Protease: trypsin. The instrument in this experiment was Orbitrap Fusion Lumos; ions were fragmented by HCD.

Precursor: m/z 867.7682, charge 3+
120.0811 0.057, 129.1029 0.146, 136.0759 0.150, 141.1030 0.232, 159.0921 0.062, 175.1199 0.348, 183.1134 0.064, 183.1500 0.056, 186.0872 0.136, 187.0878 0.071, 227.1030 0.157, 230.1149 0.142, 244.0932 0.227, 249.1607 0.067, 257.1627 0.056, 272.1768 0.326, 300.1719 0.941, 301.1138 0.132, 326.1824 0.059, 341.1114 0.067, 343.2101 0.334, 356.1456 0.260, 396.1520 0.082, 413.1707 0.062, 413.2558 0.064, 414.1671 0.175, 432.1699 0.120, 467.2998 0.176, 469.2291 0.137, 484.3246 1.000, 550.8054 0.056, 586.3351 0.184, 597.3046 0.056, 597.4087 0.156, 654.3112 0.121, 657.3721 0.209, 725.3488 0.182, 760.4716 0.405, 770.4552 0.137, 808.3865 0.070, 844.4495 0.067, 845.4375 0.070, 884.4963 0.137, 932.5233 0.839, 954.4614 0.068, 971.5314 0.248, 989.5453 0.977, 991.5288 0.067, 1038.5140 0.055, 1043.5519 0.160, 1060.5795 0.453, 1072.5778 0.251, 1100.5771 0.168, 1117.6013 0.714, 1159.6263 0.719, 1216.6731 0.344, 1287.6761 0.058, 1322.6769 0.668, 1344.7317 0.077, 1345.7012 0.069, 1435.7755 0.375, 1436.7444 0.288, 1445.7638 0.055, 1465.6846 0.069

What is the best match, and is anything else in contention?
AGDSTPEELANATQVQGD(cam)YLPIVR
Probability: 90%

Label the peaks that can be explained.
136.08 Y immonium | 175.12 y1 | 186.09 AN internal | 227.10 PE internal | 230.11 TQ internal | 244.09 b3 | 257.16 y2-NH3 | 356.15 PEE internal | 414.17 b5-H2O | 432.17 b5 | 467.30 y4-NH3 | 469.23 PEEL internal | 484.32 y4 | 597.41 y5 | 654.31 PEELAN internal | 760.47 y6 | 932.52 y7 | 971.53 y8-H2O | 989.55 y8 | 1100.58 y9-NH3 | 1117.60 y9 | 1216.67 y10 | 1344.73 y11 | 1445.76 y12

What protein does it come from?
Large ribosomal subunit protein eL13z (RPL13B, P41127), residues 134 to 157 (other genes whose proteins hold it: 2).

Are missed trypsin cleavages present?
No missed sites.

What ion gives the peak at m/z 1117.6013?
For m/z 1117.6013, the assignment is y9: the last 9 residues (QGDYLPIVR), charge 1+.